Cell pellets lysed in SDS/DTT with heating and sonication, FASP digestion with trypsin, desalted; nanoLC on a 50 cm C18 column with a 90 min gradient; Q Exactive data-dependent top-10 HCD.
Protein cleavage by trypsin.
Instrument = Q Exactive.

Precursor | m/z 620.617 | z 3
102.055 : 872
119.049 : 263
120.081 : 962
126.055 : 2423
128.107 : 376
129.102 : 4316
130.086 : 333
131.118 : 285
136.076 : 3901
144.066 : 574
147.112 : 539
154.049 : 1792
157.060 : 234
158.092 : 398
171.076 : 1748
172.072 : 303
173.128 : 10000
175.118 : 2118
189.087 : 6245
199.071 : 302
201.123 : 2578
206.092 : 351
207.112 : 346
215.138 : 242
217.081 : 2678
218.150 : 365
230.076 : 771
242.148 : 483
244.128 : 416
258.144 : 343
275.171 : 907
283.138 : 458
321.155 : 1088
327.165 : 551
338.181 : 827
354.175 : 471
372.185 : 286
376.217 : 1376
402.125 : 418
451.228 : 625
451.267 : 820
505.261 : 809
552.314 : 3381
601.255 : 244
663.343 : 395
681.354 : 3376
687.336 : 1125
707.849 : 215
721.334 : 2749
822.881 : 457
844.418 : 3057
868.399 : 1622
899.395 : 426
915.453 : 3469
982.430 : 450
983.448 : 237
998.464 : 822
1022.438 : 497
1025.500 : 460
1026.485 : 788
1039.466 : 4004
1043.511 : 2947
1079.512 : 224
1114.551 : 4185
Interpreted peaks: 102.055 is imm(E) | 136.076 is imm(Y) | 158.092 is y1-NH3+ | 175.118 is y1+ | 189.087 is a2+ | 199.071 is b2-H2O+ | 215.138 is int(TL) | 217.081 is b2+ | 230.076 is int(ND) | 244.128 is int(DK) | 321.155 is y2-NH3+ | 338.181 is y2+ | 402.125 is int(NDGD) | 451.267 is y3+ | 552.314 is y4+ | 663.343 is y5-H2O+ | 681.354 is y5+ | 707.849 is y12++ | 844.418 is y6+ | 915.453 is y7+ | 1025.500 is y8-H2O+ | 1026.485 is y8-NH3+ | 1043.511 is y8+ | 1114.551 is y9+
Assignment: SENDGDKAQAYETLYR (confident)
PTMs: none
Chemical formula: C78H118N22O31
Theoretical neutral mass: 1858.8333 Da
Matched intensity: 48%
Backbone bonds with an ion: 11 of 15
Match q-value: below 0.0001
Measured neutral mass: 1858.829 Da
Residues whose order the peaks leave open: S1-E2, N3-D4, G5-K7
Apparently also in the isolation window: SLGNFTDETGAK, 2+, precursor 620.30. Ions: 147.112 is y1+ | 201.123 is b2+ | 218.150 is y2+ | 258.144 is b3+ | 275.171 is y3+ | 372.185 is b4+ | 376.217 is y4+ | 505.261 is y5+ | 721.334 is y7+ | 868.399 is y8+ | 1022.438 is b10+ | 1039.466 is y10+